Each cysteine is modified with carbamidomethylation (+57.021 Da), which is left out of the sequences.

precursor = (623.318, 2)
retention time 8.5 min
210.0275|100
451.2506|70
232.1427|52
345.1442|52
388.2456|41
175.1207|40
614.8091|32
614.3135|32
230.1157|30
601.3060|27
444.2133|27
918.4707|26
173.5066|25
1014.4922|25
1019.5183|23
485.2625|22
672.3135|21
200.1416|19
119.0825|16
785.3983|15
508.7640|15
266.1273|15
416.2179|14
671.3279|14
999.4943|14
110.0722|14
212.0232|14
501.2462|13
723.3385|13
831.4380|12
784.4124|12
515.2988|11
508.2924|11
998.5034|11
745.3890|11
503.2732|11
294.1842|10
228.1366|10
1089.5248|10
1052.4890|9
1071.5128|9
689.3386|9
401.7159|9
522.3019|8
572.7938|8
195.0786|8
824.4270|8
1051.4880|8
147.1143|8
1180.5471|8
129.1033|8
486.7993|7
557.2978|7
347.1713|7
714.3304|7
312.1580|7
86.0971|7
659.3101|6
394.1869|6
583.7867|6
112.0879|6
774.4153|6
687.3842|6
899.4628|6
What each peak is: 175.1207: y1 +R; 388.2456: y3 +GR; 503.2732: y4 +N(deam); 689.3386: y6 +GE; 401.7159: y7^2 +L; 451.2506: y8^2 +V; 508.7640: y9^2 +D; 572.7938: y10^2 +Q; 230.1157: b2 +TQ; 345.1442: b3 +D; 444.2133: b4 +V; 557.2978: b5 +L; 1071.5128: b10; 485.2625: y4-H2O; 671.3279: y6-H2O; 672.3135: y6-NH3; 784.4124: y7-H2O; 785.3983: y7-NH3; 998.5034: y9-H2O; 999.4943: y9-NH3; 416.2179: a4; 614.8091: prec-NH3^2; 86.0971: immonium L/I; 112.0879: immonium R-NH3
Best candidate: TQDVLGEN(deam)GRR
Match probability: 95%
PTMs: deamidation on N8
Elemental formula: C49H84N18O20
Intensity explained: 44%
Backbone bonds with an ion: 8 of 10
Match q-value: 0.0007
From protein: Small ribosomal subunit protein uS3 (RPS3, P05750)
Precursor neutral mass: 1244.621 Da
Residues whose order the peaks leave open: G6-E7, G9-R10

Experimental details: Organism(s): Saccharomyces cerevisiae. Digestion: trypsin. Peptides were fragmented with HCD.